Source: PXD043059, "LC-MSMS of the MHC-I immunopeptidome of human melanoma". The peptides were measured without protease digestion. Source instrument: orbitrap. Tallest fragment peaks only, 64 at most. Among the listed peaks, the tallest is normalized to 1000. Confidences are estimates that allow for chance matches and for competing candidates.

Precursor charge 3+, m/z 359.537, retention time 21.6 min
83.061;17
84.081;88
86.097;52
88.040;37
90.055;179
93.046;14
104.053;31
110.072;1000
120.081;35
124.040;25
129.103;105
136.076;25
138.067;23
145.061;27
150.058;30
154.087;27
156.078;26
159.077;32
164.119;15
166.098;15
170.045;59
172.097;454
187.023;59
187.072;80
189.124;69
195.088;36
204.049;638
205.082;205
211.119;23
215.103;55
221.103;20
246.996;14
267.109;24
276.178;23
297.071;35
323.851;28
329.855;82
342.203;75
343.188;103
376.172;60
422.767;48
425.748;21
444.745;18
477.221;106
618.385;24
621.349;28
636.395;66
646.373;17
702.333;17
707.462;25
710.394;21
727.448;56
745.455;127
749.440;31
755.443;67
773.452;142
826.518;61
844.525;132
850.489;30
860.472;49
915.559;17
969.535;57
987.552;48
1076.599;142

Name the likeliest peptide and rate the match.
HTKIRHVDA
Conf.: very strong, 99%
Also possible: none found

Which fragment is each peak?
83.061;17 ?
84.081;88 imm K-NH3
86.097;52 imm L/I
88.040;37 imm D
90.055;179 y1
93.046;14 ?
104.053;31 ?
110.072;1000 imm H
120.081;35 ?
124.040;25 ?
129.103;105 ?
136.076;25 ?
138.067;23 ?
145.061;27 ?
150.058;30 ?
154.087;27 ?
156.078;26 ?
159.077;32 ?
164.119;15 ?
166.098;15 ?
170.045;59 ?
172.097;454 ?
187.023;59 ?
187.072;80 y2-H2O
189.124;69 ?
195.088;36 ?
204.049;638 ?
205.082;205 y2
211.119;23 a2
215.103;55 ?
221.103;20 b2-H2O
246.996;14 ?
267.109;24 ?
276.178;23 ?
297.071;35 ?
323.851;28 ?
329.855;82 ?
342.203;75 ?
343.188;103 ?
376.172;60 ?
422.767;48 ?
425.748;21 ?
444.745;18 ?
477.221;106 ?
618.385;24 b5-H2O
621.349;28 ?
636.395;66 b5
646.373;17 ?
702.333;17 ?
707.462;25 ?
710.394;21 y6
727.448;56 ?
745.455;127 a6
749.440;31 ?
755.443;67 b6-H2O
773.452;142 b6
826.518;61 ?
844.525;132 ?
850.489;30 ?
860.472;49 ?
915.559;17 ?
969.535;57 b8-H2O
987.552;48 b8
1076.599;142 precursor

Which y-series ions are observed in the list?
y1, y2 and y6.